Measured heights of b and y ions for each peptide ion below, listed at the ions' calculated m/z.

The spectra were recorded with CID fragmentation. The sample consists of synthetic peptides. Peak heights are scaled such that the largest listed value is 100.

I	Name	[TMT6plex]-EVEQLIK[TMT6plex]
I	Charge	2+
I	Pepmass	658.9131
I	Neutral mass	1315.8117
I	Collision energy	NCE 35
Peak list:
359.213 : 78 b1
376.276 : 100 y1
430.276 : 15 y5++
458.281 : 45 b2
489.360 : 67 y2
587.324 : 77 b3
602.444 : 44 y3
715.382 : 67 b4
730.502 : 63 y4
828.466 : 91 b5
859.545 : 66 y5
941.551 : 89 b6
958.613 : 70 y6
//

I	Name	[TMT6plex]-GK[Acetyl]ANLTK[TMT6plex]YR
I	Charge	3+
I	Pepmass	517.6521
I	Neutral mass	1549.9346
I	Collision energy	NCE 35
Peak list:
175.119 : 16 y1
229.152 : 7 b2++
264.671 : 6 b3++
287.192 : 2 b1
321.692 : 18 b4++
338.182 : 8 y2
348.224 : 7 y3++
378.234 : 18 b5++
398.748 : 10 y4++
428.758 : 5 b6++
455.290 : 12 y5++
457.297 : 29 b2
512.311 : 16 y6++
528.334 : 19 b3
547.830 : 20 y7++
607.387 : 94 b7++
632.882 : 12 y8++
642.377 : 46 b4
688.919 : 100 b8++
695.440 : 8 y3
755.461 : 12 b5
796.488 : 10 y4
856.509 : 11 b6
909.572 : 4 y5
1023.615 : 4 y6
1094.652 : 3 y7
//

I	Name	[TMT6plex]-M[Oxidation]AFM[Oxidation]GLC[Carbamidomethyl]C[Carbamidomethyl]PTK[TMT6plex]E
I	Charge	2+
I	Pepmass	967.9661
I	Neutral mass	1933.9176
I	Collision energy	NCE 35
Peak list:
377.206 : 13 b1
448.243 : 8 b2
505.318 : 19 y2
512.244 : 1 y6++
568.786 : 2 y7++
595.311 : 18 b3
606.366 : 5 y3
670.814 : 6 y9++
703.419 : 57 y4
742.347 : 16 b4
779.867 : 7 y11++
799.368 : 8 b5
863.449 : 44 y5
894.440 : 100 b11++
912.452 : 24 b6
1023.480 : 43 y6
1072.483 : 9 b7
1136.564 : 12 y7
1193.586 : 48 y8
1232.513 : 21 b8
1340.621 : 16 y9
1430.614 : 6 b10
1487.689 : 15 y10
1558.727 : 18 y11
//

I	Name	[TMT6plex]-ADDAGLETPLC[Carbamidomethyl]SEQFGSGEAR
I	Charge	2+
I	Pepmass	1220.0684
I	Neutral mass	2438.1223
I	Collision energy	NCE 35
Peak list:
416.234 : 27 b2
432.220 : 3 y4
519.252 : 3 y5
531.261 : 100 b3
576.274 : 8 y6
602.298 : 16 b4
659.320 : 27 b5
723.342 : 14 y7
772.404 : 34 b6
834.370 : 9 y15++
851.401 : 24 y8
901.446 : 72 b7
919.423 : 2 y17++
980.443 : 10 y9
1002.494 : 55 b8
1067.475 : 21 y10
1099.547 : 2 b9
1227.506 : 5 y11
1340.590 : 3 y12
1372.662 : 10 b11
1437.643 : 99 y13
1459.694 : 3 b12
1538.690 : 63 y14
1588.736 : 19 b13
1667.733 : 34 y15
1716.795 : 11 b14
1780.817 : 8 y16
1837.839 : 20 y17
1863.863 : 6 b15
1908.876 : 86 y18
1920.885 : 3 b16
//

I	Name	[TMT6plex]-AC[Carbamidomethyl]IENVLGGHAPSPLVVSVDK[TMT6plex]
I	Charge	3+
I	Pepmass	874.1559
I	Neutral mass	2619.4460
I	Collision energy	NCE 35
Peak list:
301.207 : 1 b1
376.276 : 20 y1
461.238 : 3 b2
491.303 : 7 y2
494.816 : 2 y7++
574.322 : 3 b3
586.858 : 2 y9++
590.371 : 6 y3
635.384 : 5 y10++
640.835 : 86 b10++
670.903 : 7 y11++
676.353 : 94 b11++
677.403 : 36 y4
703.365 : 10 b4
724.880 : 3 b12++
739.432 : 6 y12++
767.943 : 5 y13++
768.396 : 21 b13++
776.472 : 26 y5
796.454 : 8 y14++
817.408 : 13 b5
852.996 : 27 y15++
875.540 : 1 y6
902.530 : 3 y16++
916.476 : 21 b6
922.998 : 23 b16++
959.552 : 5 y17++
972.532 : 20 b17++
988.624 : 3 y7
1016.048 : 3 b18++
1024.073 : 2 y18++
1029.560 : 28 b7
1065.583 : 5 b19++
1080.615 : 2 y19++
1085.677 : 21 y8
1086.582 : 23 b8
1123.096 : 24 b20++
1143.603 : 35 b9
1160.630 : 3 y20++
1172.709 : 6 y9
1269.762 : 100 y10
1280.662 : 9 b10
1340.799 : 13 y11
1351.699 : 11 b11
1591.901 : 3 y14
//

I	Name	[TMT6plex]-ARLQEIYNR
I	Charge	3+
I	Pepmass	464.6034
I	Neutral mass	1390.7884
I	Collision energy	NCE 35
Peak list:
175.119 : 31 y1
229.158 : 17 b2++
283.158 : 3 y4++
285.700 : 5 b3++
289.162 : 12 y2
301.207 : 5 b1
349.729 : 14 b4++
411.709 : 3 y6++
414.250 : 98 b5++
452.225 : 91 y3
457.308 : 14 b2
470.793 : 41 b6++
546.301 : 3 y8++
552.324 : 91 b7++
565.309 : 62 y4
570.393 : 12 b3
609.346 : 100 b8++
694.352 : 33 y5
698.451 : 2 b4
822.410 : 7 y6
827.494 : 3 b5
935.495 : 5 y7
940.578 : 5 b6
1103.641 : 2 b7
//

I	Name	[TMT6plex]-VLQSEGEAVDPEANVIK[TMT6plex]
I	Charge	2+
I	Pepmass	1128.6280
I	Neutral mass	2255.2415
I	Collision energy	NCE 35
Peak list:
376.276 : 6 y1
442.323 : 3 b2
489.360 : 4 y2
570.381 : 5 b3
588.428 : 2 y3
657.413 : 3 b4
702.471 : 3 y4
773.508 : 7 y5
786.456 : 9 b5
843.477 : 3 b6
964.512 : 2 y16++
972.520 : 12 b7
999.604 : 100 y7
1043.557 : 14 b8
1114.631 : 16 y8
1142.625 : 14 b9
1213.699 : 6 y9
1257.652 : 92 b10
1284.736 : 8 y10
1413.779 : 1 y11
1470.800 : 8 y12
1483.748 : 4 b12
1554.785 : 2 b13
1599.843 : 2 y13
1668.828 : 3 b14
1686.875 : 4 y14
1767.896 : 3 b15
1814.933 : 1 y15
1880.980 : 5 b16
1928.017 : 3 y16
//

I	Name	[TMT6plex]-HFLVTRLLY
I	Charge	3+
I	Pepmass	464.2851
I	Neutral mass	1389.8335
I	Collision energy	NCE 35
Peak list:
182.081 : 27 y1
184.118 : 1 b1++
257.652 : 31 b2++
295.165 : 5 y2
314.194 : 65 b3++
333.203 : 1 y5++
363.729 : 29 b4++
367.229 : 62 b1
382.737 : 12 y6++
408.249 : 3 y3
414.252 : 5 b5++
439.279 : 3 y7++
492.303 : 9 b6++
512.813 : 12 y8++
514.298 : 87 b2
548.845 : 49 b7++
564.350 : 9 y4
605.387 : 97 b8++
627.382 : 40 b3
665.398 : 79 y5
726.450 : 2 b4
764.466 : 100 y6
877.551 : 8 y7
//

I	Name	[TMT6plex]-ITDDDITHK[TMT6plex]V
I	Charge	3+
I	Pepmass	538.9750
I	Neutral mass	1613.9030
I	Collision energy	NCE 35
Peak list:
306.705 : 73 y3++
343.254 : 5 b1
357.229 : 46 y4++
413.771 : 51 y5++
444.302 : 5 b2
471.285 : 43 y6++
475.344 : 84 y2
528.798 : 35 y7++
559.329 : 32 b3
570.790 : 35 b8++
612.403 : 59 y3
636.835 : 5 y9++
674.356 : 38 b4
713.451 : 24 y4
789.383 : 100 b5
902.467 : 35 b6
1003.515 : 30 b7
//

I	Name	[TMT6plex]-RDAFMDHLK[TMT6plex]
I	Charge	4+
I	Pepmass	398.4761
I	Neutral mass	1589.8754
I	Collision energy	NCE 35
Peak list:
193.639 : 1 b1++
245.184 : 11 y2++
247.820 : 1 y4+++
251.153 : 10 b2++
313.713 : 11 y3++
360.206 : 1 b4++
368.182 : 50 b7+++
371.226 : 2 y4++
376.276 : 85 y1
386.271 : 2 b1
405.876 : 9 b8+++
425.726 : 3 b5++
436.747 : 3 y5++
483.239 : 100 b6++
489.360 : 36 y2
501.298 : 2 b2
510.281 : 4 y6++
545.799 : 5 y7++
551.769 : 90 b7++
//

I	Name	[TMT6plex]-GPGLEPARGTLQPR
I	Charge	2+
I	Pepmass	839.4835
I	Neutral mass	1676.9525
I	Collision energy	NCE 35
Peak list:
272.172 : 8 y2
287.192 : 8 b1
400.230 : 3 y3
441.266 : 6 b3
498.291 : 12 y9++
504.295 : 2 b8++
513.314 : 5 y4
554.350 : 19 b4
562.812 : 3 y10++
583.330 : 3 b10++
614.362 : 3 y5
619.354 : 2 y11++
639.872 : 5 b11++
647.865 : 3 y12++
671.383 : 23 y6
683.393 : 100 b5
696.391 : 20 y13++
703.901 : 42 b12++
752.428 : 28 b13++
780.445 : 3 b6
827.485 : 3 y7
851.482 : 5 b7
898.522 : 2 y8
995.574 : 66 y9
1007.584 : 16 b8
1064.605 : 5 b9
1124.617 : 3 y10
1237.701 : 2 y11
1278.737 : 8 b11
1391.775 : 3 y13
1406.795 : 27 b12
1503.848 : 17 b13
//

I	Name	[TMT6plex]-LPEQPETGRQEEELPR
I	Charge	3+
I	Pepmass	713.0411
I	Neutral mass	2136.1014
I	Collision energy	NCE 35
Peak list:
272.172 : 3 y2
343.254 : 17 b1
385.256 : 14 y3
386.695 : 3 y6++
514.298 : 12 y4
557.286 : 1 y9++
569.350 : 15 b3
607.810 : 29 y10++
619.341 : 6 b9++
643.341 : 9 y5
672.331 : 2 y11++
683.370 : 2 b10++
697.408 : 13 b4
720.857 : 3 y12++
747.891 : 10 b11++
772.384 : 3 y6
784.887 : 24 y13++
812.412 : 20 b12++
849.408 : 2 y14++
876.934 : 50 b13++
897.935 : 100 y15++
900.442 : 5 y7
923.504 : 9 b6
933.476 : 20 b14++
982.002 : 7 b15++
1056.543 : 1 y8
//